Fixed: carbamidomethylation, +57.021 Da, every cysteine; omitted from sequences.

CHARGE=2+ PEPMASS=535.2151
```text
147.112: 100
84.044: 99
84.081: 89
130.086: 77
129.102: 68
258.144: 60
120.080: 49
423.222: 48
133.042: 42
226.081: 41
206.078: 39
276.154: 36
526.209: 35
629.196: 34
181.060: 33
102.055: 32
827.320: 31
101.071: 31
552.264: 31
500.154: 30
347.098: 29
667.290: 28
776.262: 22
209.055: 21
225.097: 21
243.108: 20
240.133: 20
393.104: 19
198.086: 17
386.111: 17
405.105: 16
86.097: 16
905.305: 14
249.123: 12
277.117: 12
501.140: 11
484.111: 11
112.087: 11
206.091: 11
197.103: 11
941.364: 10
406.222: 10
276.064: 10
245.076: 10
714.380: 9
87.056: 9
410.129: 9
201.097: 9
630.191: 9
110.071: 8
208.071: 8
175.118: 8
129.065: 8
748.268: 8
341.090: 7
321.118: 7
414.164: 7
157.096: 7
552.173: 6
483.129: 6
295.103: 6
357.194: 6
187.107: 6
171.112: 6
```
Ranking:
#1 QNCDQ[+0.9840]FEK (confidence 99%)
Modifications: deamidation on Q5; Formula: C43H64N12O18S; Calculated mass: 1068.4182 Da; Precursor error: -2.4 ppm; Protein: Albumin (ALB, P02769); Location: 413-420; Precursor neutral mass: 1068.416 Da; Residues the ladder does not order: none
Interpreted peaks: 147.112 [y1], 84.044 [imm(E-18)], 84.081 [imm(K-17)], 130.086 [y1-17], 129.102 [y1-18], 258.144 [y2-18], 120.080 [imm(F)], 423.222 [y3], 133.042 [imm(C(cam))], 226.081 [b2-17], 276.154 [y2], 526.209 [precursor-18^2], 629.196 [b5-18], 102.055 [imm(E)], 827.320 [y6], 101.071 [a1], 552.264 [y4], 500.154 [b4-18], 667.290 [y5], 776.262 [b6-18], 225.097 [b2-18], 243.108 [b2], 386.111 [b3-17], 405.105 [int. CDQ[+0.9840]], 905.305 [b7-18], 249.123 [int. Q[+0.9840]F-28], 277.117 [int. Q[+0.9840]F], 501.140 [b4-17], 941.364 [y7], 276.064 [int. CD], 245.076 [int. DQ[+0.9840]], 87.056 [imm(N)], 414.164 [y6^2], 552.173 [int. CDQ[+0.9840]F]

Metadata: Sample: Mus musculus. Co-immunoprecipitation proteomics from mouse hearts to examine interaction partners of BCKDH complex component DBT and of MCCA in wild type versus mitolnc-deficient mice. Specific antibody pull-downs are compared with IgG control pull-downs, with three biological replicates per group, each analysed as several runs. Conditions of this sample: treatment: anti-DBT antibody pull-down. Protease for the digest: trypsin. Which instrument and fragmentation? Q Exactive and HCD.